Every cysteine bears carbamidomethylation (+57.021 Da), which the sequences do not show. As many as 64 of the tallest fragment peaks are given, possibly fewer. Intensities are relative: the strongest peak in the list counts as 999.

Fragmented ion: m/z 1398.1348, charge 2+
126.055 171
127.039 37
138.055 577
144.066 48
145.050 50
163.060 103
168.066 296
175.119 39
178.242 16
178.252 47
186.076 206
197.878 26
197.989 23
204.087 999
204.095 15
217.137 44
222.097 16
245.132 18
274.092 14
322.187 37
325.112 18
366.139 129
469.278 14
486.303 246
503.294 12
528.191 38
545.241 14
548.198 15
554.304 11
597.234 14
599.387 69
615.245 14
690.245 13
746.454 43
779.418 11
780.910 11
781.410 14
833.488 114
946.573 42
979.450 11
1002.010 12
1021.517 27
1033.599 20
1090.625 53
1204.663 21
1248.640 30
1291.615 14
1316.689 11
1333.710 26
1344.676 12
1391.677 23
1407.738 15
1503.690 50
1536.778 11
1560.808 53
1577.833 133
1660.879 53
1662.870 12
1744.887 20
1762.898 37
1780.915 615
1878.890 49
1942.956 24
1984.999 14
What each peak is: 204.087 (HexNAc), 1780.915 (Y1), 138.055 (HexNAc fragment), 168.066 (HexNAc-2H2O), 486.303 (y4), 186.076 (HexNAc-H2O), 1577.833 (Y0), 366.139 (HexHexNAc), 833.488 (y7), 599.387 (y5), 1090.625 (y10), 144.066 (HexNAc fragment), 217.137 (a2), 746.454 (y6), 946.573 (y8), 175.119 (y1), 528.191 (Hex2HexNAc), 1333.710 (y12), 1204.663 (y11), 1033.599 (y9), 245.132 (b2), 469.278 (y4-NH3), 615.245 (b6-NH3), 545.241 (b5), 979.450 (b9), 1316.689 (y12-NH3)
Matches:
1. MIEN[Glycan:HexNAc2Hex5]GSLSFLPTLR with an M+1 precursor - high
Mods: an N-glycan of composition HexNAc2Hex5 on N4; Formula: C116H192N20O56S; Protein match: Biglycan (BGN, P21810); Taxon: Homo sapiens; Precursor neutral mass: 2794.255 Da (M+1 peak)

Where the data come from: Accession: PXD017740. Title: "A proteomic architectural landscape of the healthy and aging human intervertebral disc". Species: Homo sapiens. The sample: material: intervertebral disc; extract: 4M guanidine hydrochloride extract, tryptic peptides; fraction: high pH reversed-phase fraction 2. The protease used was trypsin. Instrument: Orbitrap Fusion Lumos (fragmentation by HCD).